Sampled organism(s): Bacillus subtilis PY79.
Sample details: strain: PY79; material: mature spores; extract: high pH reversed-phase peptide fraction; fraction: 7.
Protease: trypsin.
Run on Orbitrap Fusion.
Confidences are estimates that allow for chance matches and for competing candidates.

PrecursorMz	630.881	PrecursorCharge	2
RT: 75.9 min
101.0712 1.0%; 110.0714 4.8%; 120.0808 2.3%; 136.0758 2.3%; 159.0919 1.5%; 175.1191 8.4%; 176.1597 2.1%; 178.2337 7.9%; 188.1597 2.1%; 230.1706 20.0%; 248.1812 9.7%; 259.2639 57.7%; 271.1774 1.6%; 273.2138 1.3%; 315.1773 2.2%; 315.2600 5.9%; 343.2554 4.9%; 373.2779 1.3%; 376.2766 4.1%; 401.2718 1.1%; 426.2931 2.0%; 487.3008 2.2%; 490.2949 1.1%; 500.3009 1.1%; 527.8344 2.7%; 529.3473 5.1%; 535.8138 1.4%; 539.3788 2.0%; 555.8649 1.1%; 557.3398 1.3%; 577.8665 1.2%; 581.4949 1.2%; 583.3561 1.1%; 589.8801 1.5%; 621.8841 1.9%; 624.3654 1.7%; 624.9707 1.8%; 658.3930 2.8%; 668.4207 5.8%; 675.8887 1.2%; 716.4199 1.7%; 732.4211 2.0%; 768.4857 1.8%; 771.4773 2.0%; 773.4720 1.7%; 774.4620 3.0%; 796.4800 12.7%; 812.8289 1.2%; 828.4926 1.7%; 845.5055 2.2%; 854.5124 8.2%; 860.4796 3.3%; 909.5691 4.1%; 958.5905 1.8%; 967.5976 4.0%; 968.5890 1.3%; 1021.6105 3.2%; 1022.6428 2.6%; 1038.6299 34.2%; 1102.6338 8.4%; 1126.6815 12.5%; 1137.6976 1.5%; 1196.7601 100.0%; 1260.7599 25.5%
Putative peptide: [+229.1629]-LM[+15.9949]LEQILR 90%
Modified residues: a TMT 6/10/11-plex tag on the N-terminus and oxidation on M2 | Theoretical neutral mass: 1259.7474 Da | Bond coverage: 6 of 7 | Source protein: UDP-glucose 4-epimerase (galE, P55180) | Neutral mass: 1259.747 Da | Stretches of unproven order: none
Fragment matches:
101.0712 1.0% imm Q; 110.0714 4.8% ?; 120.0808 2.3% ?; 136.0758 2.3% ?; 159.0919 1.5% ?; 175.1191 8.4% y1+; 176.1597 2.1% ?; 178.2337 7.9% ?; 188.1597 2.1% ?; 230.1706 20.0% whole tag; 248.1812 9.7% ?; 259.2639 57.7% ?; 271.1774 1.6% y2-NH3+; 273.2138 1.3% ?; 315.1773 2.2% ?; 315.2600 5.9% a1+; 343.2554 4.9% b1+; 373.2779 1.3% ?; 376.2766 4.1% ?; 401.2718 1.1% ?; 426.2931 2.0% b2-CH4SO+; 487.3008 2.2% ?; 490.2949 1.1% b2+; 500.3009 1.1% ?; 527.8344 2.7% ?; 529.3473 5.1% y4+; 535.8138 1.4% ?; 539.3788 2.0% b3-CH4SO+; 555.8649 1.1% ?; 557.3398 1.3% ?; 577.8665 1.2% ?; 581.4949 1.2% ?; 583.3561 1.1% ?; 589.8801 1.5% ?; 621.8841 1.9% p-H2O++; 624.3654 1.7% ?; 624.9707 1.8% ?; 658.3930 2.8% y5+; 668.4207 5.8% b4-CH4SO+; 675.8887 1.2% ?; 716.4199 1.7% ?; 732.4211 2.0% b4+; 768.4857 1.8% ?; 771.4773 2.0% y6+; 773.4720 1.7% ?; 774.4620 3.0% ?; 796.4800 12.7% b5-CH4SO+; 812.8289 1.2% ?; 828.4926 1.7% ?; 845.5055 2.2% ?; 854.5124 8.2% y7-CH4SO+; 860.4796 3.3% b5+; 909.5691 4.1% b6-CH4SO+; 958.5905 1.8% ?; 967.5976 4.0% ?; 968.5890 1.3% ?; 1021.6105 3.2% ?; 1022.6428 2.6% ?; 1038.6299 34.2% ?; 1102.6338 8.4% ?; 1126.6815 12.5% ?; 1137.6976 1.5% ?; 1196.7601 100.0% ?; 1260.7599 25.5% p+